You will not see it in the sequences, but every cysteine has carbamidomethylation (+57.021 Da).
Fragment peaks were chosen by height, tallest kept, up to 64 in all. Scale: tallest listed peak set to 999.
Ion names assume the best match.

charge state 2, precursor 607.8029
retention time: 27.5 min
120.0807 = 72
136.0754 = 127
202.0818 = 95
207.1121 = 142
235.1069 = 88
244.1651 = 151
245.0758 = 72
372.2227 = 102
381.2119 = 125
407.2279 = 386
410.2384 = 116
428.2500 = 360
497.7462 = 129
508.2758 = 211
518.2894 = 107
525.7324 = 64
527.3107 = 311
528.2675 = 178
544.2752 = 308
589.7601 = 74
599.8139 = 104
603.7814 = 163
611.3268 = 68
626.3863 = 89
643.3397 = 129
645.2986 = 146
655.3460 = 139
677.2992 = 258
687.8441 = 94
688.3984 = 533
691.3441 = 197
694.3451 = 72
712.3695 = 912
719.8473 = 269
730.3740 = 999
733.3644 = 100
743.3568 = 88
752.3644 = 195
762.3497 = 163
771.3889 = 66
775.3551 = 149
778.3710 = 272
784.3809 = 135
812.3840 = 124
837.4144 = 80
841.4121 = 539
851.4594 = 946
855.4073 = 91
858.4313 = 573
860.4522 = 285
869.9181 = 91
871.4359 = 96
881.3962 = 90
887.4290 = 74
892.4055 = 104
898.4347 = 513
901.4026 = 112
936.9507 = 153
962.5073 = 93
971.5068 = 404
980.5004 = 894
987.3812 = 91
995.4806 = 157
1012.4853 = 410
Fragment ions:
mz,ion
518.29,y4
688.40,y6 +GL
851.46,y7 +Y
980.50,y8 +E
235.11,b2 +AY
372.22,y3-NH3
207.11,a2
136.08,Y immonium
Rank 1: AYEYGLETLR
Probability: 90%
Modified residues: none | Mass error: -5.5 ppm | Explained intensity: 20% | Cleavages seen: 4 of 9

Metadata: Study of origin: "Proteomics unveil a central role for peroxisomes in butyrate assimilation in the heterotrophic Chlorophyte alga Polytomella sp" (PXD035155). Biological source: Polytomella sp. SAG 198.80. Peptides were produced with trypsin as the protease. Instrument for these spectra: Q Exactive HF.